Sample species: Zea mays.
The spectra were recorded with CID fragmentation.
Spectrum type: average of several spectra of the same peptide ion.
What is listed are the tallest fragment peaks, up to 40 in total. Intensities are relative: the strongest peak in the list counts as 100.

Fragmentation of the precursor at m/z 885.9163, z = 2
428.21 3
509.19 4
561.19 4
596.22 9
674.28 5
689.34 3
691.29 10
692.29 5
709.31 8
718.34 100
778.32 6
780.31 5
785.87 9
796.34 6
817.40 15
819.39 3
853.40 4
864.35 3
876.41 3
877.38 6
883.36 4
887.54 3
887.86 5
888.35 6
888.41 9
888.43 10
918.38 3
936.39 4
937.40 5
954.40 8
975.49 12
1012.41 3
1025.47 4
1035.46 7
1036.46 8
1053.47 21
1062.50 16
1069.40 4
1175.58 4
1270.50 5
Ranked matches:
- SNYSGSISSAVPGTGGSSR - 90%
Elemental formula: C71H115N23O30
Explained intensity: 72%
Backbone bonds with an ion: 7 of 18
Ion assignments: 718.34 = y8 | 1053.47 = b11 | 1062.50 = y12 | 817.40 = y9 | 691.29 = b7-H2O | 888.43 = y10 | 596.22 = b6 | 709.31 = b7 | 1036.46 = b11-H2O isotope | 954.40 = b10 | 1035.46 = b11-H2O | 796.34 = b8 | 778.32 = b8-H2O | 877.38 = precursor-NH3²⁺ | 692.29 = b7-H2O isotope | 509.19 = b5 | 883.36 = b9 | 936.39 = b10-H2O | 1025.47 = a11 | 1175.58 = y13